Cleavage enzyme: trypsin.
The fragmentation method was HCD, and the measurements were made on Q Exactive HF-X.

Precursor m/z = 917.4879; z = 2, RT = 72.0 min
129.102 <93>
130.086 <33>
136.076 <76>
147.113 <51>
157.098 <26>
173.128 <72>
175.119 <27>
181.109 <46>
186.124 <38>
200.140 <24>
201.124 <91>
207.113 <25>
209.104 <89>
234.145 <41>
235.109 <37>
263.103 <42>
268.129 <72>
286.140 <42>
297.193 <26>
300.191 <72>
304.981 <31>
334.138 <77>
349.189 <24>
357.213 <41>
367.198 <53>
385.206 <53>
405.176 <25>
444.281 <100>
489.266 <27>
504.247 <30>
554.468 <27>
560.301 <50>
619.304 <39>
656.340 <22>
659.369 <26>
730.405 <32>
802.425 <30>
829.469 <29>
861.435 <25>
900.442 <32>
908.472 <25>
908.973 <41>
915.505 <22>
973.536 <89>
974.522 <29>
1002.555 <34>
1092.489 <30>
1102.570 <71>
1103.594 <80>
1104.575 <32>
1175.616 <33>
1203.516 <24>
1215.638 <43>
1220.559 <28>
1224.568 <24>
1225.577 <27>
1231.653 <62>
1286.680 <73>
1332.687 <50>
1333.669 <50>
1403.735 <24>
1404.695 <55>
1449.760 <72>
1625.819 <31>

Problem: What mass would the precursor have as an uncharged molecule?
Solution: 1832.961 Da, where the mass equals 2 times (m/z − 1.00728).

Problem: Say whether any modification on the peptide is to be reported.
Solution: No, there is none to report.

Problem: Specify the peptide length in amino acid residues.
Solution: Length: 19 residues.

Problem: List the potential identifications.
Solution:
  SPTVYALEGSVAVAGDAVK (confidence 99%)

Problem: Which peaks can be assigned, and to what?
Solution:
y1-H2O	129.10
y1-NH3	130.09
immonium Y	136.08
y1	147.11
a2	157.10
int(TV-CO)	173.13
int(TV)	201.12
int(YA-CO)	207.11
int(YA)	235.11
b3-H2O	268.13
b3	286.14
y3-NH3	300.19
a4	357.21
b4-H2O	367.20
b4	385.21
y5	489.27
y6	560.30
b6	619.30
y7	659.37
y8	730.41
y9	829.47
b8	861.44
b9-H2O	900.44
parent-H2O^2+	908.47
parent-NH3^2+	908.97
y11	973.54
y12	1102.57
b11	1104.58
b12	1175.62
y13	1215.64
y14	1286.68
y15	1449.76

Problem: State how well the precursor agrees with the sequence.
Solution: Error in ppm: +5.0 (calculated m/z 917.4833).

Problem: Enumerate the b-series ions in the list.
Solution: b3, b4, b6, b8, b11 and b12.

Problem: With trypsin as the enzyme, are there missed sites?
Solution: It has none.